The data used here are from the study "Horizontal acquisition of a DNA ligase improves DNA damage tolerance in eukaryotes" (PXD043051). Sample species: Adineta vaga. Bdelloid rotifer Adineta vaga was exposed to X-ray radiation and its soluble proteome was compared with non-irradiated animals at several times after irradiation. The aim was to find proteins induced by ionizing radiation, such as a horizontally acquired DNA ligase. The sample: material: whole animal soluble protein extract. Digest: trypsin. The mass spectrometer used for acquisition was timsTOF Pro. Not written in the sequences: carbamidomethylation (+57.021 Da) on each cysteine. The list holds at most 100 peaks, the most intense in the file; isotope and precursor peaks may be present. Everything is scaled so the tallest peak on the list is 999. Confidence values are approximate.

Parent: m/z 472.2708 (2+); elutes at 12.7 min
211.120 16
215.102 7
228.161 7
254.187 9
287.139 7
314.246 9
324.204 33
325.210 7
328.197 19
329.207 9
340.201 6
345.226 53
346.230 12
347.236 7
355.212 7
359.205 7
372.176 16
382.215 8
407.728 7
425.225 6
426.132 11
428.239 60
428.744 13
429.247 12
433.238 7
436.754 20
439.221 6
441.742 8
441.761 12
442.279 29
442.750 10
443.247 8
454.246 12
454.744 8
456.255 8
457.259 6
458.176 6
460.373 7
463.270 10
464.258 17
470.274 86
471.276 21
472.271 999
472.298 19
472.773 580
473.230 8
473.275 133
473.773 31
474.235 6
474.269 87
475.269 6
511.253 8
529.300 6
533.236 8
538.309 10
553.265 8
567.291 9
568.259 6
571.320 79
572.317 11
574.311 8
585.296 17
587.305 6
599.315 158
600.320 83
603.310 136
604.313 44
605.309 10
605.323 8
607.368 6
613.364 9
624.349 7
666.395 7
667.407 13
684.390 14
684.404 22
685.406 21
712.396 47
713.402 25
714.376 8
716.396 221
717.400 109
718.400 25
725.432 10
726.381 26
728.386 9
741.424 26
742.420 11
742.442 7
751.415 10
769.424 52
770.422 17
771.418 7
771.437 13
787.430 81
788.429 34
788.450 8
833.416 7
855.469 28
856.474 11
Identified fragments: 345.226 y(3) +LGR, 474.269 y(4) +E, 603.310 y(5) +E, 716.396 y(6) +L, 436.754 y(7)^2+ +R, 470.274 b(4), 599.315 b(5) +E, 712.396 b(6) +L, 769.424 b(7) +G, 328.197 y(3)-NH3, 456.255 y(4)-H2O, 585.296 y(5)-H2O, 855.469 y(7)-NH3, 428.239 y(7)-NH3^2+, 211.120 b(2)-NH3, 324.204 b(3)-NH3, 751.415 b(7)-H2O, 442.279 a(4), 571.320 a(5), 684.404 a(6), 741.424 a(7), 463.270 p-H2O^2+, 472.271 p^2+, 372.176 internal-LEE, 325.210 b(3)-NH3 isotope, 346.230 y(3) isotope, 428.744 y(7)-NH3^2+ isotope, 429.247 y(7)-NH3^2+ 2nd isotope, 471.276 b(4) isotope, 472.773 p^2+ isotope, 473.275 p^2+ 2nd isotope, 473.773 p^2+ 3rd isotope, 475.269 y(4) isotope, 600.320 b(5) isotope, 604.313 y(5) isotope, 713.402 b(6) isotope, 717.400 y(6) isotope, 718.400 y(6) 2nd isotope, 770.422 b(7) isotope, 771.418 b(7) 2nd isotope, 856.474 y(7)-NH3 isotope
Best match: ARLEELGR
Estimated confidence: 0.99
Alternative assignments: -
Chemical formula: C39H70N14O13
Share of listed intensity explained: 84%
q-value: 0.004